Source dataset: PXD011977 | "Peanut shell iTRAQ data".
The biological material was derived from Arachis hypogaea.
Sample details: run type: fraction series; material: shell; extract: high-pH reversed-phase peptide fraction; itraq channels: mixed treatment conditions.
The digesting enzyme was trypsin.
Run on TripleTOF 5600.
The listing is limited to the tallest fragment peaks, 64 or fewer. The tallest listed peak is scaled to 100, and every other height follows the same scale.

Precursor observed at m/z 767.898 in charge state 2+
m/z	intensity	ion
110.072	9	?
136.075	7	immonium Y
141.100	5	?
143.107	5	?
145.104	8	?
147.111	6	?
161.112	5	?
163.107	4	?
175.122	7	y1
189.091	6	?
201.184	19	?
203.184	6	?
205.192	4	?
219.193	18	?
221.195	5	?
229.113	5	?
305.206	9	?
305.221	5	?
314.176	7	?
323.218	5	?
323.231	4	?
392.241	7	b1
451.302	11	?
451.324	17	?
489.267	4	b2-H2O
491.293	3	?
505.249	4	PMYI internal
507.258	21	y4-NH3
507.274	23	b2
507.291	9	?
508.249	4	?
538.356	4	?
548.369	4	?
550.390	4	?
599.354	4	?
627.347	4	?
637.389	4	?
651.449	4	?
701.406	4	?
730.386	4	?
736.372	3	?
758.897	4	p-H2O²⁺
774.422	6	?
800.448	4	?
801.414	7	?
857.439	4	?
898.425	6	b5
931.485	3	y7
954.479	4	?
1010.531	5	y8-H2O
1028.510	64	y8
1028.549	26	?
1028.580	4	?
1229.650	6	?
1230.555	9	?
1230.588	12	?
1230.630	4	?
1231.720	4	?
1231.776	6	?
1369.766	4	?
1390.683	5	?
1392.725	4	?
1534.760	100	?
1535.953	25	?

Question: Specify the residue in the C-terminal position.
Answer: R = arginine.

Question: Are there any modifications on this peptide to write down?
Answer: Yes, an iTRAQ 8-plex tag on the N-terminus.

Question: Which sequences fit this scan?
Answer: [iTRAQ8plex]-SDPMYIVYSR [firm, 98%]

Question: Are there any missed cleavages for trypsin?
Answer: No missed cleavages.

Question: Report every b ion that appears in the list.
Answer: b1, b2 and b5.